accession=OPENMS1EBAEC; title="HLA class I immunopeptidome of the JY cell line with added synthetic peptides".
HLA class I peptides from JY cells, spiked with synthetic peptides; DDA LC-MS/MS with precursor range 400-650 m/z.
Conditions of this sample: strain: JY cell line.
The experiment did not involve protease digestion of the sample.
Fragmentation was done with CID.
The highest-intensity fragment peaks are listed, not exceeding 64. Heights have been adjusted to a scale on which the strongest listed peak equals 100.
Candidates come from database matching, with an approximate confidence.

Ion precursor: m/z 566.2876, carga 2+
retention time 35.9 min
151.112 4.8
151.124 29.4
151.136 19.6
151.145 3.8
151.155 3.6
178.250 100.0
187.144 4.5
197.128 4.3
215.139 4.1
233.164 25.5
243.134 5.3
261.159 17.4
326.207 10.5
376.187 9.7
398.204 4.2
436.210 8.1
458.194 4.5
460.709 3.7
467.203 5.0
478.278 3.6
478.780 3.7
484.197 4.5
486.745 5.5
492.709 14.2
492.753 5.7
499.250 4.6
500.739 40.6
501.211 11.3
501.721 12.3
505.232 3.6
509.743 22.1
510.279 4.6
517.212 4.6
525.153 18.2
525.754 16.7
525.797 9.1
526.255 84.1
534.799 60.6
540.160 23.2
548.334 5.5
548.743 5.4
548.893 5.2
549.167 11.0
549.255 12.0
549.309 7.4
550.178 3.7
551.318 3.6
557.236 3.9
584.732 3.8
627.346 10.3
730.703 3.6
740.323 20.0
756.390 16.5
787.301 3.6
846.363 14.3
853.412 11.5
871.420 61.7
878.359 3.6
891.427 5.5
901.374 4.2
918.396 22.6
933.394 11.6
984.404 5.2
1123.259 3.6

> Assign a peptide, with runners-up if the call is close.
FLDEKTHEL
Assignment confidence: secure
Lower-ranked matches: nothing close

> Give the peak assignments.
- 233.16: a(2)
- 243.13: y(2)-H2O
- 261.16: b(2)
- 376.19: b(3)
- 398.20: y(3)
- 436.21: y(7)²⁺
- 492.75: y(8)²⁺
- 499.25: y(4)
- 500.74: b(8)²⁺
- 505.23: b(4)
- 627.35: y(5)
- 756.39: y(6)
- 853.41: b(7)-H2O

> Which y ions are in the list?
y3, y4, y5, y6, y7 and y8.

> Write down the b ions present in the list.
b2, b3, b4 and b8.